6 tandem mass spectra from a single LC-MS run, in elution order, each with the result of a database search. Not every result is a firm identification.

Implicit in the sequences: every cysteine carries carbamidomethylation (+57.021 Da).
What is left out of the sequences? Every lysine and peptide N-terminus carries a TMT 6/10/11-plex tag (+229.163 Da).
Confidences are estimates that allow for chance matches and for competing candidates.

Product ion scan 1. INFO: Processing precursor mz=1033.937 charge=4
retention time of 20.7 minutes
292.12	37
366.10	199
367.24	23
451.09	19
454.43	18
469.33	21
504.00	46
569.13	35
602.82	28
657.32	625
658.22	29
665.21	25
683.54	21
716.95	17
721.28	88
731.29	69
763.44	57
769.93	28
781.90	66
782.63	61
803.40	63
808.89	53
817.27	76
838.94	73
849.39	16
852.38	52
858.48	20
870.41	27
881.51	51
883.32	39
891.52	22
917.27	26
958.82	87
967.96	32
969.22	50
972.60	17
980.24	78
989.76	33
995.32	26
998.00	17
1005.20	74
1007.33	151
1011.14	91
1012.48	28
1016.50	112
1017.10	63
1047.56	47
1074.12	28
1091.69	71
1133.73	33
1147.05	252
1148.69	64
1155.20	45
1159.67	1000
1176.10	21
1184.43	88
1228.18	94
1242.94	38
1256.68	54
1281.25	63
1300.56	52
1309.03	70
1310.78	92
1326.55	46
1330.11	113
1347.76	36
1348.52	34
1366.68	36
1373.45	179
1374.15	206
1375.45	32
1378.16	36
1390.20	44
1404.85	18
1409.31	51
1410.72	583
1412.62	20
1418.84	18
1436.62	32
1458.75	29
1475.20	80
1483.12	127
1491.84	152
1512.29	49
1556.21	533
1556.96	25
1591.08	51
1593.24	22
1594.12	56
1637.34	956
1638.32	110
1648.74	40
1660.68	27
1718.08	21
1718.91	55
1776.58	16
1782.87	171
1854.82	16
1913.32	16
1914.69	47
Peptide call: no peptide assigned
Neutral mass: 4131.719 Da

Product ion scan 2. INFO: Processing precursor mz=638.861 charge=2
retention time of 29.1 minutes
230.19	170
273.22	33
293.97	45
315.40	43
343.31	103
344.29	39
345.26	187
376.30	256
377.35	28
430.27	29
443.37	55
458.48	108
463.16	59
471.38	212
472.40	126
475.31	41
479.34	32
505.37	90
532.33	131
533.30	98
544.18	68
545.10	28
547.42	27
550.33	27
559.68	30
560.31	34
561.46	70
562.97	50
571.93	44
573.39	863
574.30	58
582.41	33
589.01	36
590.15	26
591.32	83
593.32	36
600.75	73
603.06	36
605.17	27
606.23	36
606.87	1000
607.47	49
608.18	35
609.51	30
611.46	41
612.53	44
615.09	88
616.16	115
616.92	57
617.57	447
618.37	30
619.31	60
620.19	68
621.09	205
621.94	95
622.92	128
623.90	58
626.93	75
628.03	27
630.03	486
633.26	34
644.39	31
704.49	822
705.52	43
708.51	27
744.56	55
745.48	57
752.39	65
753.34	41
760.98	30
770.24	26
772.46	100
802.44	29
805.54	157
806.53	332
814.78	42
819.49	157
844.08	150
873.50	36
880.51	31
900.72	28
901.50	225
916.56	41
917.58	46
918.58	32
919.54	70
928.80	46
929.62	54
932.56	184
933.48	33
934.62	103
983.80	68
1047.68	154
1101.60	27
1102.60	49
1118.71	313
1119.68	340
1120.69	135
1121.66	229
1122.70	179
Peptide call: DLDAQEK - more likely than not
Neutral mass: 1275.707 Da
Ion assignments: 376.30 = y1, 505.37 = y2, 704.49 = y4, 819.49 = y5, 932.56 = y6, 345.26 = b1, 458.48 = b2, 573.39 = b3, 644.39 = b4, 772.46 = b5, 901.50 = b6, 802.44 = y5-NH3, 430.27 = a2, 873.50 = a6, 630.03 = prec-H2O^2, 377.35 = y1+i, 574.30 = b3+i, 705.52 = y4+i, 933.48 = y6+i

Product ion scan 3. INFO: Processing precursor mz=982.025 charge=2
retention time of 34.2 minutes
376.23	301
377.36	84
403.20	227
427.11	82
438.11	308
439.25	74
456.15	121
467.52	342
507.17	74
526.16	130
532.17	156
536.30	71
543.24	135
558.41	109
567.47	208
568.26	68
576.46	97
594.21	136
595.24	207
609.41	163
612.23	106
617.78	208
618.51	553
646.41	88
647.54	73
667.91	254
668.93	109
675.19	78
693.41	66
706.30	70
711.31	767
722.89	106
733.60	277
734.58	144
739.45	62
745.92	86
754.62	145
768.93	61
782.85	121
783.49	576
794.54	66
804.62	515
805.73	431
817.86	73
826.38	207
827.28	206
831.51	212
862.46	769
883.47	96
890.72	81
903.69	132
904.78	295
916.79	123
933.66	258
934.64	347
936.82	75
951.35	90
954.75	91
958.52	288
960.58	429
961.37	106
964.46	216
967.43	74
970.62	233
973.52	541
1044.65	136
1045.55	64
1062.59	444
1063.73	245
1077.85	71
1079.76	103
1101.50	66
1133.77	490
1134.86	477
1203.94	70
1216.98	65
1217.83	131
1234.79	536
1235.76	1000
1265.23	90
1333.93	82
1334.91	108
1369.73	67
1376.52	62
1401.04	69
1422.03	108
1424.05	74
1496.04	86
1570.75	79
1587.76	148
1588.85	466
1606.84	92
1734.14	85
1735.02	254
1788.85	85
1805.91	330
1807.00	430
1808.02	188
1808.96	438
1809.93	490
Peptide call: none found
Neutral mass: 1962.035 Da

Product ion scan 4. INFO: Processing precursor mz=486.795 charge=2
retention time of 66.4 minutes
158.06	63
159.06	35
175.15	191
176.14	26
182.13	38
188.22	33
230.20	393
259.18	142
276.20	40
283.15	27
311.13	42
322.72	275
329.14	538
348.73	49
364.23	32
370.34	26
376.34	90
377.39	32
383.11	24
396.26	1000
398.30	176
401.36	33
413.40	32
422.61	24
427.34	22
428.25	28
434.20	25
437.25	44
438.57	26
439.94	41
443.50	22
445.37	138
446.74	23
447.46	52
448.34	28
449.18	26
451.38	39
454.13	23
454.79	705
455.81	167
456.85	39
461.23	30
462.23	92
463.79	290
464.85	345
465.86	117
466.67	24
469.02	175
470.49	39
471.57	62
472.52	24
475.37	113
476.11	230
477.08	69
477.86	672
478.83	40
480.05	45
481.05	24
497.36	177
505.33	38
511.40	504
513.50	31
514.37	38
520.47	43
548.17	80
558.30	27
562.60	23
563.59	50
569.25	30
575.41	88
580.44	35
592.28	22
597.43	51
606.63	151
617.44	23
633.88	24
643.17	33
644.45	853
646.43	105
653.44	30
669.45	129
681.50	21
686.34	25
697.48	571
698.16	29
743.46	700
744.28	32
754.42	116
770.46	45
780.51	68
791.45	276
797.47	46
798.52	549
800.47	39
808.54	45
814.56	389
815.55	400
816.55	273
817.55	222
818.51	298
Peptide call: unknown
Neutral mass: 971.575 Da

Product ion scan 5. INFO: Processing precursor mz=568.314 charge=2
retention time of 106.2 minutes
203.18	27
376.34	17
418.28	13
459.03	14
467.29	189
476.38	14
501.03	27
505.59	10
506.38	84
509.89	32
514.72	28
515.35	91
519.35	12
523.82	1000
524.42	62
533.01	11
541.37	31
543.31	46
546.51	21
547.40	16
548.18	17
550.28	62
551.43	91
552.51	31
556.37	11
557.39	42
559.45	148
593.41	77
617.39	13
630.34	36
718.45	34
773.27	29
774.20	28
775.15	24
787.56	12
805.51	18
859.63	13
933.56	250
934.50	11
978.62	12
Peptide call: no confident match
Neutral mass: 1134.613 Da

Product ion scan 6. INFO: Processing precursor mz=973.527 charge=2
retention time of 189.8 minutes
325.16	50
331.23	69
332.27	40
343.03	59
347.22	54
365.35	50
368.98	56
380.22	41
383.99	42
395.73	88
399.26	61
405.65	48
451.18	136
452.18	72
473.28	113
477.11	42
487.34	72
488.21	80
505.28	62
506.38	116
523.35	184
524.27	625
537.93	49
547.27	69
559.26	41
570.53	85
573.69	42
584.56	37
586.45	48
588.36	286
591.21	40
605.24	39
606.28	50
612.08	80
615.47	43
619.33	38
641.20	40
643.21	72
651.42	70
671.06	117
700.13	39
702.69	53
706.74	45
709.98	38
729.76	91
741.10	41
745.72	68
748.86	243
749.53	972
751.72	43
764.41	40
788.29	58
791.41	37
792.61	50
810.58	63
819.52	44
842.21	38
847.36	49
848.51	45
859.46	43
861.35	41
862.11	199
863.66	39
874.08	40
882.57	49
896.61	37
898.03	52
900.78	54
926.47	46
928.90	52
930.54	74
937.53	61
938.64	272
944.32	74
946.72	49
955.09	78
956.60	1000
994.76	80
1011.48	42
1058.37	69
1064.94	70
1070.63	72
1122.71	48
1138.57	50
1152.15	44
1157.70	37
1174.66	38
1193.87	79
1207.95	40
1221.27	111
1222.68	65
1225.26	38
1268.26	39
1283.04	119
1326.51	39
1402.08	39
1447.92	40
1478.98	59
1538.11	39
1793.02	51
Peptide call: not identified
Neutral mass: 1945.039 Da

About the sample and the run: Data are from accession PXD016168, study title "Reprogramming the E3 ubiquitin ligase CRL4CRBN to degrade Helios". The sample derives from Homo sapiens. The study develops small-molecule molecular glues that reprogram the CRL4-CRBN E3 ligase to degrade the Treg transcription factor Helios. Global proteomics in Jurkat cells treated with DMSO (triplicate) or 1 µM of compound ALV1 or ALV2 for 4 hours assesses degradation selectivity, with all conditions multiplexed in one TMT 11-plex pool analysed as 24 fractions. Digestion of the proteins employed trypsin. Acquired on Orbitrap Fusion Lumos with CID. Fragment tolerance: 0.5 m/z.